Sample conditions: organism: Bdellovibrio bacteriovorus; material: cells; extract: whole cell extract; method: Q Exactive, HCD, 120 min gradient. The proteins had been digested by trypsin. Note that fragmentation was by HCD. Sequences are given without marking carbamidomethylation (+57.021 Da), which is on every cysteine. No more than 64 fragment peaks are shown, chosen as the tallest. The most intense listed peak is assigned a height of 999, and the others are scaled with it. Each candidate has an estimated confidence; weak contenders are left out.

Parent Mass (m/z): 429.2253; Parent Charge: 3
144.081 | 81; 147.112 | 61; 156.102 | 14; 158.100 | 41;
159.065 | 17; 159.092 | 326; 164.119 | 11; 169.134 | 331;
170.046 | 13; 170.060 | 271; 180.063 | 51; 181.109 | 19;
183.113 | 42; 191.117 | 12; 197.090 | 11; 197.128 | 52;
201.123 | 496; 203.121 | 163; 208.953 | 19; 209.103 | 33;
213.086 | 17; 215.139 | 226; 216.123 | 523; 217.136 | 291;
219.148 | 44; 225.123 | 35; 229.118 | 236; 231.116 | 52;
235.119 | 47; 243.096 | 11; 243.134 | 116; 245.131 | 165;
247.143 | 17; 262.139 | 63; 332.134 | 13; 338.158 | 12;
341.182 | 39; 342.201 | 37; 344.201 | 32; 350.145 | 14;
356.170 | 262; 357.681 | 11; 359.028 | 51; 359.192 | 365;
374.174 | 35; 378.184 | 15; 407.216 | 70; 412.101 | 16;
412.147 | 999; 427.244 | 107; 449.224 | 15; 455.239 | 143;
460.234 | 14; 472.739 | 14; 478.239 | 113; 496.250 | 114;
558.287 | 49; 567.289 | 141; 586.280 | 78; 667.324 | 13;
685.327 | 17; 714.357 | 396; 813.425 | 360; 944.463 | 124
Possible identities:
#1 VELMVFAHPDK - 99%
Explained intensity: 42%; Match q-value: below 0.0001; Source protein: Serine--tRNA ligase (serS, Q6MRK1); Stretches of unproven order: V1-E2
Peaks accounted for: 201.123 is a2, 714.357 is y6, 359.192 is y3, 813.425 is y7, 356.170 is int. FAH, 229.118 is b2, 455.239 is int. VFAH, 567.289 is y5, 944.463 is y8, 496.250 is y4, 478.239 is y4-H2O, 407.216 is y7^2, 262.139 is y2, 147.112 is y1, 341.182 is y3-H2O, 342.201 is b3, 374.174 is int. ELM, 344.201 is int. LMV, 449.224 is int. MVFA, 378.184 is int. MVF, 350.145 is int. HPD, 472.739 is y8^2, 357.681 is y6^2